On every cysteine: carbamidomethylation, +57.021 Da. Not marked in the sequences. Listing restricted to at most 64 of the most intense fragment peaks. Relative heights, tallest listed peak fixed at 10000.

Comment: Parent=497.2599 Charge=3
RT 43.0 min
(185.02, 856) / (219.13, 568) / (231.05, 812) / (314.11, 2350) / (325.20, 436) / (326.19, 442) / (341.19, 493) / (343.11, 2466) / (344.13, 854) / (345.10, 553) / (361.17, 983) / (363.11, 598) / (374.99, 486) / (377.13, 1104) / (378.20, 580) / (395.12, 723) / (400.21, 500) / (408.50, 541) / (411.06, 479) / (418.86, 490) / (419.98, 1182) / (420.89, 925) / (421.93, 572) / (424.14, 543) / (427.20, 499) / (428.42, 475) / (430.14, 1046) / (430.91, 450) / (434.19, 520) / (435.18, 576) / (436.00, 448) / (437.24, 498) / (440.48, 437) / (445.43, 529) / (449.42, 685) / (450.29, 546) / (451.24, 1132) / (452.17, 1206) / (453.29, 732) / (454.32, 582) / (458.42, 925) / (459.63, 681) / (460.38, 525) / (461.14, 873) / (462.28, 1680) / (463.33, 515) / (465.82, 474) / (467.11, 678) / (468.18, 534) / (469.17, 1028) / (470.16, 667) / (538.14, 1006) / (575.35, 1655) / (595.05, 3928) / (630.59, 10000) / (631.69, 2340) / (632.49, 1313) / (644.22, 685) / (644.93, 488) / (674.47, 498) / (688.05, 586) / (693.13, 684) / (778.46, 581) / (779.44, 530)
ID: DDANRPFVLESVK
Certainty: near certain, 99%
PTMs: none; Chemical formula: C65H104N18O22; Calculated mass: 1488.7573 Da; Share of listed intensity explained: 34%; Bond coverage: 7 of 12; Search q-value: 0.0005; Precursor neutral mass: 1488.758 Da
Peak annotations:
mz,ion
462.28,y4
575.35,y5
674.47,y6
538.14,y9²⁺
595.05,y10²⁺
630.59,y11²⁺
688.05,y12²⁺
231.05,b2
458.42,b8²⁺
463.33,y4 13C

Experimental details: Organism: Trypanosoma cruzi Dm28c. Digestion: trypsin. Source instrument: LTQ Orbitrap XL ETD. MS2 resolution: low (0.5 m/z tolerance).